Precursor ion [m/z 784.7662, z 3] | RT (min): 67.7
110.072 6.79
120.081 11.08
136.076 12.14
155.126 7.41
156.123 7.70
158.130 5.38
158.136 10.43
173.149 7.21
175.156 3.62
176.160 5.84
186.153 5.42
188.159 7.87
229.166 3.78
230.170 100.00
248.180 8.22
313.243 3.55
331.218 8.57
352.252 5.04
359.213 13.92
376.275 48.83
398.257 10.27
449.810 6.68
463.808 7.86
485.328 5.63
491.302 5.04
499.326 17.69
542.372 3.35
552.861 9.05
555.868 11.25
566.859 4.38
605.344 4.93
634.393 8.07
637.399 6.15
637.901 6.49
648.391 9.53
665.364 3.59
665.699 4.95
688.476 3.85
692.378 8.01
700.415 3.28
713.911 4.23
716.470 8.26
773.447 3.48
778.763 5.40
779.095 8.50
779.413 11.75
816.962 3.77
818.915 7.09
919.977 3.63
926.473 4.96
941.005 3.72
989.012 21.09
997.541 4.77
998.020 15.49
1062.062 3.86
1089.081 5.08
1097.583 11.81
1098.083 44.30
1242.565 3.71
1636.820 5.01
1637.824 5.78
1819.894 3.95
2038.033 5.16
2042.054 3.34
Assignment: no reliable match
Observed mass: 2351.277 Da

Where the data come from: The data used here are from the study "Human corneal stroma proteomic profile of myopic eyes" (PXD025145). Sample organism: Homo sapiens. Sample conditions: run type: fraction series; material: corneal stroma tissue (surgical lenticule); clinical group: myopia; tmt channels: low myopia (3 pools) and high myopia (3 pools); fraction: fraction 14. Proteins were subjected to digestion with trypsin. MS2 spectra: HCD, acquired on Q Exactive.